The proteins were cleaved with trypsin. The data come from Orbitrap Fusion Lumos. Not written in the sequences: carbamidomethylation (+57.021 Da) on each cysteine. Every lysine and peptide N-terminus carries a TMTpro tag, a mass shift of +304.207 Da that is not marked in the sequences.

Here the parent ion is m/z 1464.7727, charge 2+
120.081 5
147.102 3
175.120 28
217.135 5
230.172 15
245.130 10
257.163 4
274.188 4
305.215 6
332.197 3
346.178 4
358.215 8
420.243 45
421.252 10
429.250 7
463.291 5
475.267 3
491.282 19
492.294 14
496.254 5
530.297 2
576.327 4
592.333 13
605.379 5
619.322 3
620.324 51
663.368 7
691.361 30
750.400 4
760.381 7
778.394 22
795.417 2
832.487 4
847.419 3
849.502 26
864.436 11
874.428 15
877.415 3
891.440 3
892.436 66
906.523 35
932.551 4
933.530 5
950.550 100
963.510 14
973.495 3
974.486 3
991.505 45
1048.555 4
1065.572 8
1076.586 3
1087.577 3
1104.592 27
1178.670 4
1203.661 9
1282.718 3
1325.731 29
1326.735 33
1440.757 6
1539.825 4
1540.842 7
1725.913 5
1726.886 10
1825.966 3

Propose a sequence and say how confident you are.
DAEASNVLVGEVDFLDTPFIAFVR
ID confidence: 99%

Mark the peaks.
[(120.081, "immonium F"), (175.120, "y1"), (217.135, "int. PF-CO"), (245.130, "int. PF"), (257.163, "y2-NH3"), (274.188, "y2"), (305.215, "whole tag"), (332.197, "int. FIA"), (346.178, "int. TPF"), (358.215, "int. PFI"), (420.243, "b1"), (429.250, "int. PFIA"), (475.267, "y4-NH3"), (491.282, "b2"), (492.294, "y4"), (592.333, "a3"), (605.379, "y5"), (620.324, "b3"), (663.368, "a4"), (691.361, "b4"), (750.400, "a5"), (760.381, "b5-H2O"), (778.394, "b5"), (849.502, "y7"), (864.436, "a6"), (874.428, "b6-H2O"), (892.436, "b6"), (933.530, "y8-NH3"), (950.550, "y8"), (963.510, "a7"), (973.495, "b7-H2O"), (974.486, "b7-NH3"), (991.505, "b7"), (1048.555, "y9-NH3"), (1065.572, "y9"), (1104.592, "b8"), (1178.670, "y10"), (1203.661, "b9"), (1325.731, "y11"), (1326.735, "y11 13C"), (1440.757, "y12"), (1539.825, "y13")]

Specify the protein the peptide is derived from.
Electrogenic sodium bicarbonate cotransporter 1 (Slc4a4, O88343), residues 281 to 304.

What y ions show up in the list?
y1, y2, y4, y5, y7, y8, y9, y10, y11, y12 and y13.